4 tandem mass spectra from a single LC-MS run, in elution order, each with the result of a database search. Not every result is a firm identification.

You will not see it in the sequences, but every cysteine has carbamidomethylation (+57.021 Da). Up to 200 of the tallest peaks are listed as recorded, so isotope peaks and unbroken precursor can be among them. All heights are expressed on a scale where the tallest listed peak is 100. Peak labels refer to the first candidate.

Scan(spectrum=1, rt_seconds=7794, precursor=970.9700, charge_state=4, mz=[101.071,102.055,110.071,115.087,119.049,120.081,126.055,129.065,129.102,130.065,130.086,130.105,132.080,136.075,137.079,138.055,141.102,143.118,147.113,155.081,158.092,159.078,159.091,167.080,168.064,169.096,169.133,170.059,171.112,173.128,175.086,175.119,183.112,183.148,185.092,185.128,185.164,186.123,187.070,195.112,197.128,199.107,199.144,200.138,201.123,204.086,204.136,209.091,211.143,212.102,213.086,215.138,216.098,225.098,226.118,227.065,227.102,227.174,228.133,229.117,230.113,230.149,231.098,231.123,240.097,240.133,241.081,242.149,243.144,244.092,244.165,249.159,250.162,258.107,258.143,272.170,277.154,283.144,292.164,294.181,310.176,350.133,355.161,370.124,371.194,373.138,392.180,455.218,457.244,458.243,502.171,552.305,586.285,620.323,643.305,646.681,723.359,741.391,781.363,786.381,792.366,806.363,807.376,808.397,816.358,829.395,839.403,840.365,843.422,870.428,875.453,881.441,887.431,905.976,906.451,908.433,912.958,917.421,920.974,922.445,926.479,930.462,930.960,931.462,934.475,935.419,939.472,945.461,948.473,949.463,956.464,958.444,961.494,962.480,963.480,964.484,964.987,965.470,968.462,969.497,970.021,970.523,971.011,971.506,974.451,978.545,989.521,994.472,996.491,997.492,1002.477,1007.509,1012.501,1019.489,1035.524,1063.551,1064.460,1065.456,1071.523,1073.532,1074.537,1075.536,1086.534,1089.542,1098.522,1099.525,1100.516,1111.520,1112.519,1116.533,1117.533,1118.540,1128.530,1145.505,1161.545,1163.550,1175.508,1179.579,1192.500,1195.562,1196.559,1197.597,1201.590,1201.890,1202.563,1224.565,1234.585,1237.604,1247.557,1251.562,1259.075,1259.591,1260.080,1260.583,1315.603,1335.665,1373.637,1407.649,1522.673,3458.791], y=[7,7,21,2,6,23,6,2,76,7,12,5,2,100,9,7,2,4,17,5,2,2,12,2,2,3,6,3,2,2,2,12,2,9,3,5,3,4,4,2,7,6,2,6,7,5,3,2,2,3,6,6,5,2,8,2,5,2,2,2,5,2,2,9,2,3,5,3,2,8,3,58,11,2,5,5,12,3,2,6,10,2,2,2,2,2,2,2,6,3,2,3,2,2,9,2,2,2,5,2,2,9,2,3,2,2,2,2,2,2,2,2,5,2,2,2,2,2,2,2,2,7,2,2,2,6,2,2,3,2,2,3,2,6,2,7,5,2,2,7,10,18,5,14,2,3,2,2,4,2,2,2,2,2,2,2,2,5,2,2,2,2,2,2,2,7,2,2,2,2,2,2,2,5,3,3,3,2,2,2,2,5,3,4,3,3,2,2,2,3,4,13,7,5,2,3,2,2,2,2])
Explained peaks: Q immonium at 101.071, E immonium at 102.055, F immonium at 120.081, y1-H2O at 129.102, y1-NH3 at 130.086, y1-H2O M+1 at 130.105, Y immonium at 136.075, Y immonium M+1 at 137.079, y1 at 147.113, W immonium at 159.091, a2 at 249.159, a2 M+1 at 250.162, b2 at 277.154, y2-H2O at 292.164, y2 at 310.176, int(EYG) at 350.133, int(DQE) at 373.138, b3 at 392.180, y3 at 457.244, y3 M+1 at 458.243, y4 at 586.285, y5 at 643.305, y6 at 806.363, b15²⁺ at 930.462, b15²⁺ M+1 at 930.960, b15²⁺ M+2 at 931.462, y7 at 935.419, y8 at 1064.460, b9-NH3 at 1116.533, b9-NH3 M+1 at 1117.533, b9-NH3 M+2 at 1118.540, y9-NH3 at 1175.508, y9 at 1192.500, y19-H2O²⁺ at 1202.563, b10 at 1234.585, y20-NH3²⁺ at 1251.562, y21-NH3²⁺ at 1315.603
Proposed sequence: YIDQEELNKTKPIWTRNTEDITQEEYGEFYK - strong
Monoisotopic mass: 3879.8479 Da
Neutral mass: 3879.851 Da

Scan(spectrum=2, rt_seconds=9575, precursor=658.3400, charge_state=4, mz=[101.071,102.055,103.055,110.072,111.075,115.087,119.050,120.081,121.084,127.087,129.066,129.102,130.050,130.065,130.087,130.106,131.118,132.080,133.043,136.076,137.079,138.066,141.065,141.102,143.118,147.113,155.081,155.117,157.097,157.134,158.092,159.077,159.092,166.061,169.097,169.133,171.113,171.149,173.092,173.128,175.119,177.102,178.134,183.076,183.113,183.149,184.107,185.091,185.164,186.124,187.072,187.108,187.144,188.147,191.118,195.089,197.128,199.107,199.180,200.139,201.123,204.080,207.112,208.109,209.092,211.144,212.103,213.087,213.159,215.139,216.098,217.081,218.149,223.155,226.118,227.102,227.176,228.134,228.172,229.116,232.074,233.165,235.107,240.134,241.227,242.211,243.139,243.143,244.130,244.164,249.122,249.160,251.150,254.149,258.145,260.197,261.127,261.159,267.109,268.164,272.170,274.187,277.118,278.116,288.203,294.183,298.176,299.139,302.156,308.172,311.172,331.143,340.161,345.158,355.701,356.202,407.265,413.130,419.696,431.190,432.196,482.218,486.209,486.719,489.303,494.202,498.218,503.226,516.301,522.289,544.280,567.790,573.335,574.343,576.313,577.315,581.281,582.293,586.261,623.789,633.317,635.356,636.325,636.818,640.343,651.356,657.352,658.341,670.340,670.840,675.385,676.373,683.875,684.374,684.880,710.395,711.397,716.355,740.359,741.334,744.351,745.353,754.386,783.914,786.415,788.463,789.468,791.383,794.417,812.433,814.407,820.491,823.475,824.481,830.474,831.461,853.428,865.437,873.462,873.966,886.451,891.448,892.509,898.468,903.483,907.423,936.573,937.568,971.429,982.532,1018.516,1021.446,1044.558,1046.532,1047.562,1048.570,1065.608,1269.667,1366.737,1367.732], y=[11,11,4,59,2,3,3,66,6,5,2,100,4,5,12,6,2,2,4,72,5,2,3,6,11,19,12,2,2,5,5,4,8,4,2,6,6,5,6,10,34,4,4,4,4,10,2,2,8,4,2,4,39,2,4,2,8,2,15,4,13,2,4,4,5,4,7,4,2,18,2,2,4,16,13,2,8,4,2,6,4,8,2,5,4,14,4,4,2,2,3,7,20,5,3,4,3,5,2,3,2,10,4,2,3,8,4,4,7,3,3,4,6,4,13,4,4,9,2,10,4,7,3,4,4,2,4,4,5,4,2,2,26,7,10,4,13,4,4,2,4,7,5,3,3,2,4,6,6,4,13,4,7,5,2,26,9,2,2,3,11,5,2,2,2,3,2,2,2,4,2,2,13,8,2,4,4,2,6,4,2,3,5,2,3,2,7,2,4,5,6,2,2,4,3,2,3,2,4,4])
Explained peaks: E immonium at 102.055, H immonium at 110.072, H immonium M+1 at 111.075, F immonium at 120.081, F immonium M+1 at 121.084, C(cam) immonium at 133.043, Y immonium at 136.076, Y immonium M+1 at 137.079, y1-NH3 at 158.092, y1 at 175.119, a2 at 223.155, b2 at 251.150, int(IHG) at 308.172, int(CAV) at 331.143, int(LCA) at 345.158, y6²⁺ at 355.701, y6²⁺ M+1 at 356.202, int(PGFE) at 431.190, int(PGFE) M+1 at 432.196, b4 at 482.218, int(PGFEI) at 544.280, y5 at 573.335, y5 M+1 at 574.343, b5 at 581.281, b10-NH3²⁺ at 623.789, y11²⁺ at 635.356, y12²⁺ at 683.875, y12²⁺ M+1 at 684.374, y12²⁺ M+2 at 684.880, y6 at 710.395, y6 M+1 at 711.397, a6 at 716.355, b6 at 744.351, b6 M+1 at 745.353, y7 at 823.475, y7 M+1 at 824.481, b8 at 1021.446, y9 at 1065.608, y12 at 1366.737, y12 M+1 at 1367.732
Proposed sequence: HLCAVYYNKNPGFEIIHGLLDR selected as M+1 - strong
Monoisotopic mass: 2628.3271 Da
Neutral mass: 2629.331 Da (M+1 peak)

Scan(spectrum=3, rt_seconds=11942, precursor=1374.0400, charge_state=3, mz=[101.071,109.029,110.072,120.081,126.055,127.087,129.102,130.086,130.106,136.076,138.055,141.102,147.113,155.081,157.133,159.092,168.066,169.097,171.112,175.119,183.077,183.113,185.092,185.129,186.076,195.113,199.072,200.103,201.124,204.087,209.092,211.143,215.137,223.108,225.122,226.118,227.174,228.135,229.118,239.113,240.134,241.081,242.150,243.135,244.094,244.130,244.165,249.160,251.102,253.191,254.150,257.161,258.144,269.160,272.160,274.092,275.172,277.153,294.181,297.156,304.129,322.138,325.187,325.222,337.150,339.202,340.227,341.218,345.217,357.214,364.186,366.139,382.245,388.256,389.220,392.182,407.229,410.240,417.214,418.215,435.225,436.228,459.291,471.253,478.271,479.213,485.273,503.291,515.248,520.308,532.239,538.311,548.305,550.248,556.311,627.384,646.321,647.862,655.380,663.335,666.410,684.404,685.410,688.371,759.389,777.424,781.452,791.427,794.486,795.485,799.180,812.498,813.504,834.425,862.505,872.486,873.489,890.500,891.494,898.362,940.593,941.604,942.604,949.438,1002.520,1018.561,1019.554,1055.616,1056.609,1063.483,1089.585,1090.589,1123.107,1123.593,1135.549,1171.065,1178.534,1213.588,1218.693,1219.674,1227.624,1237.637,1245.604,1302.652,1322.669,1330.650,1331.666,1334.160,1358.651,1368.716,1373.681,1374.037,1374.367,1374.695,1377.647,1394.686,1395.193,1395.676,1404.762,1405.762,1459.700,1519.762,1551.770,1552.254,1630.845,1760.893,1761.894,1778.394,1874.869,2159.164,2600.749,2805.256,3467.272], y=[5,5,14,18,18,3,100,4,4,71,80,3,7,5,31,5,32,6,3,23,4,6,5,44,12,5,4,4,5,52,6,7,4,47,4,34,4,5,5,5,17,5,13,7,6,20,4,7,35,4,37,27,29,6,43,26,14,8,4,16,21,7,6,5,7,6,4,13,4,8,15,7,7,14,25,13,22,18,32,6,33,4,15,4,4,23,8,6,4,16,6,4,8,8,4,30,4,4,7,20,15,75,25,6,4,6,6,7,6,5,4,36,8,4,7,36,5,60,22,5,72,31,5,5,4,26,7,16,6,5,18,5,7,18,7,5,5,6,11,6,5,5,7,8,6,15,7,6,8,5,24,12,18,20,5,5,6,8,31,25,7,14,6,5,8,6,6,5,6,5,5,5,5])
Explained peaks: Q immonium at 101.071, int(GP-CO) at 127.087, y1-H2O at 129.102, y1-NH3 at 130.086, y1-H2O M+1 at 130.106, Y immonium at 136.076, int(PA-CO) at 141.102, y1 at 147.113, int(GP) at 155.081, a2 at 157.133, W immonium at 159.092, int(PA) at 169.097, b2 at 185.129, int(QA) at 200.103, int(LD-CO) at 201.124, int(LE-CO) at 215.137, int(SY-CO) at 223.108, int(LE-H2O) at 225.122, int(GPA) at 226.118, int(VQ) at 228.135, int(LD) at 229.118, int(PAA) at 240.134, int(IQ) at 242.150, int(LE) at 243.135, int(QD) at 244.094, int(DK) at 244.130, a3 at 244.165, int(YL-CO) at 249.160, int(SY) at 251.102, b3-H2O at 254.150, y2-H2O at 257.161, y2-NH3 at 258.144, b3 at 272.160, y2 at 275.172, int(YL) at 277.153, int(GPAA) at 297.156, int(ASY-H2O) at 304.129, int(ASY) at 322.138, int(LDK) at 357.214, int(SYL) at 364.186, y3 at 388.256, int(YLD) at 392.182, a4 at 407.229, b4-H2O at 417.214, b4-H2O M+1 at 418.215, b4 at 435.225, b4 M+1 at 436.228, y4 at 459.291, int(DKVQ) at 471.253, int(SYLD) at 479.213, int(N[Deamidated]KIQ) at 485.273, b5 at 548.305, y6 at 627.384, b6 at 663.335, y7 at 684.404, y7 M+1 at 685.410, b7 at 791.427, y8 at 812.498, y8 M+1 at 813.504, a8 at 862.505, b8-H2O at 872.486, b8-H2O M+1 at 873.489, b8 at 890.500, y9 at 940.593, y9 M+1 at 941.604, y9 M+2 at 942.604, y17²⁺ at 1002.520, b9 at 1018.561, y10 at 1055.616, b10 at 1089.585, b10 M+1 at 1090.589, y19²⁺ at 1123.593, y11 at 1218.693, y23²⁺ at 1330.650, b24²⁺ at 1358.651, p³⁺ at 1374.037, p³⁺ M+1 at 1374.367, p³⁺ M+2 at 1374.695, y12 at 1404.762, y12 M+1 at 1405.762, y25²⁺ at 1459.700, y13 at 1519.762, y27²⁺ at 1551.770, y14-NH3 at 1630.845, y31-NH3²⁺ at 1778.394
Proposed sequence: LASYLDKVQALEEANNDLEN[Deamidated]KIQDWYDKKGPAAIQK - very weak; or LASYLDKVQALEEANN[Deamidated]DLENKIQDWYDKKGPAAIQK - very weak; or LASYLDKVQALEEAN[Deamidated]NDLENKIQDWYDKKGPAAIQK - very weak; or LASYLDKVQALEEANNDLENKIQ[Deamidated]DWYDKKGPAAIQK - very weak
The doubt is over which residue is modified.
Neutral mass: 4119.098 Da

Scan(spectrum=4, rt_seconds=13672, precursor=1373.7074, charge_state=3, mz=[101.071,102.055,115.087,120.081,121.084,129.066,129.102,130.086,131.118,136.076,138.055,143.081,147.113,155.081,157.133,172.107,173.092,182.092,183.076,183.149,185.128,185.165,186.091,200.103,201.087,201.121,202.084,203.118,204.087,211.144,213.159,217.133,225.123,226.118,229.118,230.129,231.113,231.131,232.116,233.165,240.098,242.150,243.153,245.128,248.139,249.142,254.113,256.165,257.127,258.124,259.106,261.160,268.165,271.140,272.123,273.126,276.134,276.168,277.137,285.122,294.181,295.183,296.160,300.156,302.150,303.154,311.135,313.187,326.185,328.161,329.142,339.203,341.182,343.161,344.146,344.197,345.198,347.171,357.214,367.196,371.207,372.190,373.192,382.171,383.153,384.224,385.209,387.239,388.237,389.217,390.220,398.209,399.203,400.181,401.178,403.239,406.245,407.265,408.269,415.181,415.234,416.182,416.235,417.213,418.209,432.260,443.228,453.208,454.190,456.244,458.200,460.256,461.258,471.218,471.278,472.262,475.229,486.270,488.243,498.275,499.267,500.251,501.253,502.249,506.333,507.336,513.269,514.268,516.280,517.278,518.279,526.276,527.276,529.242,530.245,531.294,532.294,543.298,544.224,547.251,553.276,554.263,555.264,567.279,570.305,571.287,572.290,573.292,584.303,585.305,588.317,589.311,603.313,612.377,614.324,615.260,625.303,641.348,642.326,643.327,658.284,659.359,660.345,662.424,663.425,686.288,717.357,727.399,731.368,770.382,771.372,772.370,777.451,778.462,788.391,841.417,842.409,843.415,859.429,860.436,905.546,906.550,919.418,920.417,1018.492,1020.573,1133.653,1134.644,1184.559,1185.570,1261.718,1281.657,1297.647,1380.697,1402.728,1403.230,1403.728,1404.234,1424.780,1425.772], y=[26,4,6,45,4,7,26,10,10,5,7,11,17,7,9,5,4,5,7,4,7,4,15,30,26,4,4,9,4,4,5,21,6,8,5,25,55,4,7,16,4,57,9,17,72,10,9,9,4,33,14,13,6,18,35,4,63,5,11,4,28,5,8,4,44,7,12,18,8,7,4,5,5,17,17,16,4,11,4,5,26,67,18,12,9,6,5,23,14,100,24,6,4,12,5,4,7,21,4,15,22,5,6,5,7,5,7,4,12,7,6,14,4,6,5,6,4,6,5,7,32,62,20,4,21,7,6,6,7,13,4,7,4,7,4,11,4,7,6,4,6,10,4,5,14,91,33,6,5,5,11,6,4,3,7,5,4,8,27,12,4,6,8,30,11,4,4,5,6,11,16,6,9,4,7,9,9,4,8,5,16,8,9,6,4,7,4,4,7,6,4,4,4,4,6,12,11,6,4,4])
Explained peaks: a1 at 101.071, E immonium at 102.055, int(AA-CO) at 115.087, F immonium at 120.081, F immonium M+1 at 121.084, y1-H2O at 129.102, y1-NH3 at 130.086, Y immonium at 136.076, int(AA) at 143.081, y1 at 147.113, int(AI-CO) at 157.133, int(QA-CO) at 172.107, int(AE-CO) at 173.092, int(AE-H2O) at 183.076, int(IP-CO) at 183.149, int(AI) at 185.128, int(VL-CO) at 185.165, int(QA) at 200.103, int(AE) at 201.087, int(SN) at 202.084, int(IP) at 211.144, int(VL) at 213.159, int(PF-CO) at 217.133, int(ID) at 229.118, int(FL-CO) at 233.165, int(LQ) at 242.150, int(LQ) M+1 at 243.153, int(PF) at 245.128, a2 at 248.139, a2 M+1 at 249.142, int(AAE-H2O) at 254.113, int(GVV) at 256.165, b2-H2O at 258.124, b2-NH3 at 259.106, int(FL) at 261.160, int(QAA) at 271.140, int(AAE) at 272.123, int(AAE) M+1 at 273.126, b2 at 276.134, y2-H2O at 276.168, b2 M+1 at 277.137, y2 at 294.181, y2 M+1 at 295.183, int(AID) at 300.156, int(PFG) at 302.150, int(PFG) M+1 at 303.154, int(LQA) at 313.187, int(AAEA) at 343.161, int(IDD) at 344.146, int(LDK) at 357.214, b3-H2O at 371.207, b3-NH3 at 372.190, b3-NH3 M+1 at 373.192, int(LQAA) at 384.224, int(AEAI) at 385.209, b3 at 389.217, b3 M+1 at 390.220, int(QAAE) at 400.181, y3 at 407.265, y3 M+1 at 408.269, int(AIDD) at 415.181, int(IPFG) at 415.234, int(AIDD) M+1 at 416.182, int(IPFG) M+1 at 416.235, int(FLQA) at 460.256, int(FLQA) M+1 at 461.258, b4-H2O at 499.267, b4-NH3 at 500.251, b4-NH3 M+1 at 501.253, y4 at 506.333, y4 M+1 at 507.336, int(PFGIT) at 516.280, b4 at 517.278, b4 M+1 at 518.279, b5-H2O at 570.305, b5-NH3 at 571.287, b5-NH3 M+1 at 572.290, b5-NH3 M+2 at 573.292, b5 at 588.317, int(PFGITS) at 603.313, b6-NH3 at 642.326, b6-NH3 M+1 at 643.327, y6 at 662.424, y6 M+1 at 663.425, b7-H2O at 770.382, b7-NH3 at 771.372, b7-NH3 M+1 at 772.370, y7 at 777.451, b7 at 788.391, b8-H2O at 841.417, b8-NH3 at 842.409, b8-NH3 M+1 at 843.415, b8 at 859.429, b8 M+1 at 860.436, y8 at 905.546, y8 M+1 at 906.550, y9 at 1020.573, y10 at 1133.653, b11-H2O at 1184.559, b11-H2O M+1 at 1185.570, y11 at 1261.718, b12-H2O at 1297.647, y25²⁺ at 1402.728, y25²⁺ M+1 at 1403.230, y25²⁺ M+2 at 1403.728, y25²⁺ M+3 at 1404.234, y12 at 1424.780, y12 M+1 at 1425.772
Proposed sequence: QFLQAAEAIDDIPFGITSNSDVFSKYQLDKDGVVLFK - strong
Monoisotopic mass: 4118.0888 Da
Neutral mass: 4118.100 Da

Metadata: Sample: Homo sapiens. Sample details: material: primary fibroblasts; treatment: interleukin 1-beta; extract: cytoplasmic fraction; method: Q Exactive, data-dependent, label-free. Digested with trypsin. Ion dissociation was performed by HCD.